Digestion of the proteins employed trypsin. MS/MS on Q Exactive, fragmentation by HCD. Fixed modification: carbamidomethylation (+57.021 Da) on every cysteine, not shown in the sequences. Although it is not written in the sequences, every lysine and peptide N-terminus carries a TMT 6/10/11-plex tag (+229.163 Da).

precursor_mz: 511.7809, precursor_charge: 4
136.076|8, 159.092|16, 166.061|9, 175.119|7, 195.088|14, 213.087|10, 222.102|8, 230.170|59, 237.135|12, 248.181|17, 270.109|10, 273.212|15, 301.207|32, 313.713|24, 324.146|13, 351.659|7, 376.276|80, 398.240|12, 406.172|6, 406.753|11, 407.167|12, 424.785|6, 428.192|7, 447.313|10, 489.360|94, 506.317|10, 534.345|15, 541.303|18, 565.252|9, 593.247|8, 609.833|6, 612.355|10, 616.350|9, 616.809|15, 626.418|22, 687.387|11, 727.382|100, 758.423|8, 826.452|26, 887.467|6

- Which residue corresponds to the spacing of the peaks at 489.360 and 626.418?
  That is a gap of 137.058, so it matches histidine (H) (residue mass 137.059).

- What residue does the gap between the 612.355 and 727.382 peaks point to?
  A residue mass of 115.027, that of aspartate (D), matches the observed gap of 115.027.

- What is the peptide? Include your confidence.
  APDVDVHGPDWHLK 0.99

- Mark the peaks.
  - W immonium, 159.092
- internal-HG, 195.088
- internal-PD, 213.087
- whole tag, 230.170
- internal-VH, 237.135
- internal-GPD, 270.109
- a1, 273.212
- b1, 301.207
- y3^2, 313.713
- internal-WH, 324.146
- y1, 376.276
- y4-NH3^2, 398.240
- y4^2, 406.753
- internal-HGPD, 407.167
- y2, 489.360
- y7^2, 541.303
- y8^2, 609.833
- b4, 612.355
- b10^2, 616.809
- y3, 626.418
- b5, 727.382
- b6, 826.452

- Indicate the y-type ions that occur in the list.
  y1, y2, y3, y4, y7 and y8.

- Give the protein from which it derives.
  Neuroblast differentiation-associated protein AHNAK (AHNAK, Q09666), residues 735 to 748.